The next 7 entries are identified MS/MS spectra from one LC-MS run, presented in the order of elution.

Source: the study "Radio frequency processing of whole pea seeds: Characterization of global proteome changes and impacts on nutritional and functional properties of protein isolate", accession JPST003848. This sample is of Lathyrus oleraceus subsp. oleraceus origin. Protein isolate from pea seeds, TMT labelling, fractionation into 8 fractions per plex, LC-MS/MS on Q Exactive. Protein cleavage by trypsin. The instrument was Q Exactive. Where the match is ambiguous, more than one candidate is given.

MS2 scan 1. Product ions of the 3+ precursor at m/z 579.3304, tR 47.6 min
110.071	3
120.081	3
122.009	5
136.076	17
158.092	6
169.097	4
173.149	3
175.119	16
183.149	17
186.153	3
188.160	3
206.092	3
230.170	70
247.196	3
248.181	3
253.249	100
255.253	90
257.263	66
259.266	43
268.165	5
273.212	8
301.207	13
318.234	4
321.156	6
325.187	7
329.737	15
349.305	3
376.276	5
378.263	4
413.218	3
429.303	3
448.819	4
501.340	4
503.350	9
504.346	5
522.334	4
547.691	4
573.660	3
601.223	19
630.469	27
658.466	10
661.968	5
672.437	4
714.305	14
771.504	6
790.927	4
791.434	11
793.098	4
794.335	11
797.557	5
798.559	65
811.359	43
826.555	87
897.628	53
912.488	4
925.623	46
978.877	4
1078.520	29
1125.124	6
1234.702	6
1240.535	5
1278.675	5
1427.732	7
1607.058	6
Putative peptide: [+229.1629]-AK[+229.1629]PAVPIGGC[+45.9877]YR [90%]
Taxon: Pisum sativum
What each peak is: 826.555 [b4], 230.170 [cleaved tag], 798.559 [a4], 897.628 [a5], 925.623 [b5], 811.359 [y7], 1078.520 [y10], 630.469 [a2], 601.223 [y5], 136.076 [imm. Y], 175.119 [y1], 329.737 [b2 2+], 714.305 [y6], 301.207 [b1], 794.335 [y7-NH3], 658.466 [b2], 273.212 [a1], 325.187 [internal PIGG], 158.092 [y1-NH3], 321.156 [y2-NH3], 268.165 [internal PAV], 378.263 [b3 2+], 573.660 [precursor-NH3 3+]

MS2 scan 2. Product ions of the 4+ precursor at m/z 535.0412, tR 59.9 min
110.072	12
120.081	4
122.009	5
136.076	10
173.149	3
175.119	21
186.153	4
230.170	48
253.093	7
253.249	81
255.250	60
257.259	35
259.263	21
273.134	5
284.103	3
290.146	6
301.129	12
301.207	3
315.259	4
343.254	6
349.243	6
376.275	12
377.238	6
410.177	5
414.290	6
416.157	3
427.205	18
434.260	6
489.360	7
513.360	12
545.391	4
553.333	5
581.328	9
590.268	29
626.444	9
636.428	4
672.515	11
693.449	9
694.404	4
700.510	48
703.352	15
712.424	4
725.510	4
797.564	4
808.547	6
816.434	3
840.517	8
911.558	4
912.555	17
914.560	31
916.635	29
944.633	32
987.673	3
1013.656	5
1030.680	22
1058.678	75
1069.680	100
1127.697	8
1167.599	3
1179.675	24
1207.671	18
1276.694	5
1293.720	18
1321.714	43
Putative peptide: [+229.1629]-LK[+229.1629]PFNC[+45.9877]NLLYHDR [90%]
What each peak is: 1058.678 [b5], 230.170 [cleaved tag], 700.510 [b2], 1321.714 [b7], 944.633 [b4], 916.635 [a4], 590.268 [y4], 1179.675 [a6], 1030.680 [a5], 175.119 [y1], 1293.720 [a7], 1207.671 [b6], 427.205 [y3], 703.352 [y5], 110.072 [imm. H], 672.515 [a2], 136.076 [imm. Y], 343.254 [b1], 290.146 [y2], 410.177 [y3-NH3], 797.564 [b3], 120.081 [imm. F], 315.259 [a1], 416.157 [internal YHD], 816.434 [y6]

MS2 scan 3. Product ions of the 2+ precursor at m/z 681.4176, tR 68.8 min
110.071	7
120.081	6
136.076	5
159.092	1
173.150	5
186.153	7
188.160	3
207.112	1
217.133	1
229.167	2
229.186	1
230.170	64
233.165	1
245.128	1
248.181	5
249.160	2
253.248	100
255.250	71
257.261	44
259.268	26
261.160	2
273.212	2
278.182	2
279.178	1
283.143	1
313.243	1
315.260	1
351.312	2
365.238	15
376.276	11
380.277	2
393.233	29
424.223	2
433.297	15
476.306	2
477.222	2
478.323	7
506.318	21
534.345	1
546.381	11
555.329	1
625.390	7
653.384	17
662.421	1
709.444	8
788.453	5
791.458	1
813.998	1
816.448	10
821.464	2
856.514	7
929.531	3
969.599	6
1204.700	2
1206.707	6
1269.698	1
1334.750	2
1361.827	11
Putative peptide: [+229.1629]-YLFYLGK[+229.1629] [99%]
PTMs: a TMT 6/10/11-plex tag on the N-terminus and a TMT 6/10/11-plex tag on K7
What each peak is: 230.170 [cleaved tag], 393.233 [b1], 506.318 [b2], 653.384 [b3], 365.238 [a1], 433.297 [y2], 546.381 [y3], 1361.827 [precursor], 376.276 [y1], 816.448 [b4], 709.444 [y4], 856.514 [y5], 625.390 [a3], 478.323 [a2], 969.599 [y6], 120.081 [imm. F], 136.076 [imm. Y], 788.453 [a4], 929.531 [b5], 424.223 [internal LFY]

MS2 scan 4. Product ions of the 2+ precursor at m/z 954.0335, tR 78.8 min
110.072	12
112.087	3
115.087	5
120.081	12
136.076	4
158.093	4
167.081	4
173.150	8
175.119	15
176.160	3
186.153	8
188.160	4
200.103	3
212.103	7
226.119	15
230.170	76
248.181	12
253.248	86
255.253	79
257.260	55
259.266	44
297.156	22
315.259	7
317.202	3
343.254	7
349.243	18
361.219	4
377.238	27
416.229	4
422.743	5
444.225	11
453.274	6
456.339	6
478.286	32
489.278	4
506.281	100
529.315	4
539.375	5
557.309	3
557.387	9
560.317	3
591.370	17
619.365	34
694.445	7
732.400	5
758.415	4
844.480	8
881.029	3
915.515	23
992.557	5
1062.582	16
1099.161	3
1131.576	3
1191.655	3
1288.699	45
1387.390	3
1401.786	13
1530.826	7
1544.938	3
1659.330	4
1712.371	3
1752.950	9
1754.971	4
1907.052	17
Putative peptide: [+229.1629]-FELPQAFIATAQSVR [99%]
PTMs: a TMT 6/10/11-plex tag on the N-terminus | Taxon: Pisum sativum
What each peak is: 506.281 [b2], 230.170 [cleaved tag], 1288.699 [y12], 619.365 [b3], 478.286 [a2], 377.238 [b1], 915.515 [b6], 297.156 [internal PQA], 349.243 [a1], 1907.052 [precursor], 591.370 [a3], 1062.582 [b7], 226.119 [internal PQ], 175.119 [y1], 1401.786 [y13], 120.081 [imm. F], 444.225 [internal PQAF], 844.480 [b5], 1530.826 [y14], 732.400 [y7], 992.557 [y9], 361.219 [y3], 489.278 [y4], 158.093 [y1-NH3], 560.317 [y5], 112.087 [imm. R-NH3], 1191.655 [y11], 557.309 [internal PQAFI], 200.103 [internal QA]

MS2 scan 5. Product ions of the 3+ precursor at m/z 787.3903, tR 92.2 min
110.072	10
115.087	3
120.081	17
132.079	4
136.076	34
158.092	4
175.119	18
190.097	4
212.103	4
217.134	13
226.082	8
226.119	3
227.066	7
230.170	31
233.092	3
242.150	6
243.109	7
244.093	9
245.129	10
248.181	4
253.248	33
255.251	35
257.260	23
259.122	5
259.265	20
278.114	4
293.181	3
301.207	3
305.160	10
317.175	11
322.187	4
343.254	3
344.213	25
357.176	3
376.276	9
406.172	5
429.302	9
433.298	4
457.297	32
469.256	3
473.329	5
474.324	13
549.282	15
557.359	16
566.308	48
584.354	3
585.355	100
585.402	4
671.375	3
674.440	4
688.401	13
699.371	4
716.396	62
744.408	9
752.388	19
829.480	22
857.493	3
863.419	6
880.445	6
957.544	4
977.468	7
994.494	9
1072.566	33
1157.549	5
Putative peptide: [+229.1629]-NLQMLQDMYNQWPFFR [99%]
PTMs: a TMT 6/10/11-plex tag on the N-terminus | Taxon: Pisum sativum
What each peak is: 585.355 [b3], 716.396 [b4], 566.308 [y4], 136.076 [imm. Y], 1072.566 [b7], 457.297 [b2], 230.170 [cleaved tag], 344.213 [b1], 829.480 [b5], 752.388 [y5], 175.119 [y1], 120.081 [imm. F], 557.359 [a3], 549.282 [y4-NH3], 217.134 [internal PF-CO], 688.401 [a4], 305.160 [y2-NH3], 245.129 [internal PF], 994.494 [y7], 429.302 [a2], 244.093 [internal QD], 243.109 [internal NQ], 977.468 [y7-NH3], 242.150 [internal LQ], 880.445 [y6], 863.419 [y6-NH3], 1157.549 [y8], 406.172 [internal YNQ], 322.187 [y2], 158.092 [y1-NH3], 278.114 [internal YN], 699.371 [b4-NH3], 957.544 [b6], 357.176 [internal LQD], 469.256 [y3]

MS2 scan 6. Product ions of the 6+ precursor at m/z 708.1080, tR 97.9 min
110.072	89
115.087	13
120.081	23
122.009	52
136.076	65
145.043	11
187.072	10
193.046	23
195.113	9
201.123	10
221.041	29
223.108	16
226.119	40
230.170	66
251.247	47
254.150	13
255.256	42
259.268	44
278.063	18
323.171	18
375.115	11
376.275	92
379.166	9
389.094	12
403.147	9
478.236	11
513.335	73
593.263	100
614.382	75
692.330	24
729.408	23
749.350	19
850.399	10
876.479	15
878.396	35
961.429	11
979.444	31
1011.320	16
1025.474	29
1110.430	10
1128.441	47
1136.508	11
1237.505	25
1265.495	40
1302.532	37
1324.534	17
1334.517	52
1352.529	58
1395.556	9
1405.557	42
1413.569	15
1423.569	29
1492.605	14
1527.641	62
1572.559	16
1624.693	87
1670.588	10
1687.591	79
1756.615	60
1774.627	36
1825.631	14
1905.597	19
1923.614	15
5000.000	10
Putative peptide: [+229.1629]-C[+45.9877]VDVGETC[+45.9877]HSAC[+45.9877]DSC[+45.9877]IC[+45.9877]ALSYPPQC[+45.9877]QC[+45.9877]FDTHK[+229.1629] [90%]
What each peak is: 593.263 [b3], 376.275 [y1], 110.072 [imm. H], 1624.693 [y11], 1687.591 [b13], 614.382 [y3], 513.335 [y2], 230.170 [cleaved tag], 136.076 [imm. Y], 1527.641 [y10], 1756.615 [b14-H2O], 1352.529 [b10], 1334.517 [b10-H2O], 1128.441 [b8], 1405.557 [b11-H2O], 226.119 [internal PQ], 1265.495 [b9], 1302.532 [y8], 1774.627 [b14], 878.396 [b6], 979.444 [b7], 221.041 [internal AC[+45.9877]], 1423.569 [b11], 1025.474 [y6], 1237.505 [a9], 692.330 [b4], 120.081 [imm. F], 193.046 [internal AC[+45.9877]-CO], 729.408 [y4], 1905.597 [b15-H2O], 749.350 [b5], 278.063 [internal QC[+45.9877]], 323.171 [internal PPQ], 1324.534 [a10], 1572.559 [b12], 1923.614 [b15], 876.479 [y5], 1413.569 [y9-NH3], 1136.508 [y7-NH3], 478.236 [b2], 961.429 [b7-H2O], 375.115 [internal PQC[+45.9877]], 1110.430 [b8-H2O], 201.123 [internal LS], 850.399 [a6], 187.072 [internal GE], 195.113 [internal PP], 379.166 [b1]

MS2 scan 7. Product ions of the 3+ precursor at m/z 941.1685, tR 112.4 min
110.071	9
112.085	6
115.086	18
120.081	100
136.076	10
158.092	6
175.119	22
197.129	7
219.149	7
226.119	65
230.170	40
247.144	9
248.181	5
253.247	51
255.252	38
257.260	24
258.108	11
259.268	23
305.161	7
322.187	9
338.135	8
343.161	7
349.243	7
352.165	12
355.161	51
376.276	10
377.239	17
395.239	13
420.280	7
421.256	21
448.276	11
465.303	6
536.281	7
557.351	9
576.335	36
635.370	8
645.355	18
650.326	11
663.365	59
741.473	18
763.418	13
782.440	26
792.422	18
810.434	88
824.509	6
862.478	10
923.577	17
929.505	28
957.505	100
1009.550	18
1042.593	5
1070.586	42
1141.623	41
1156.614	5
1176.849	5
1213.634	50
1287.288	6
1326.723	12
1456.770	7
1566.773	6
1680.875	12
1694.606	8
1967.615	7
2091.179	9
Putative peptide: [+229.1629]-FAQSFFLAPQEIGFFVLNDVFR [99%]
PTMs: a TMT 6/10/11-plex tag on the N-terminus | Taxon: Pisum sativum
What each peak is: 120.081 [imm. F], 957.505 [b6], 810.434 [b5], 226.119 [internal PQ], 663.365 [b4], 355.161 [internal PQE], 1213.634 [y10], 1070.586 [b7], 1141.623 [b8], 230.170 [cleaved tag], 576.335 [b3], 929.505 [a6], 782.440 [a5], 175.119 [y1], 421.256 [y3], 792.422 [y13 2+], 645.355 [b4-H2O], 1009.550 [y8], 377.239 [b1], 763.418 [y6], 352.165 [internal GFF], 1680.875 [y14], 1326.723 [y11], 448.276 [b2], 650.326 [y5], 258.108 [internal QE], 862.478 [y7], 247.144 [internal FV], 322.187 [y2], 635.370 [a4], 305.161 [y2-NH3], 349.243 [a1], 536.281 [y4], 420.280 [a2], 219.149 [internal FV-CO], 343.161 [internal LND], 158.092 [y1-NH3], 112.085 [imm. R-NH3], 1156.614 [y9], 1042.593 [a7]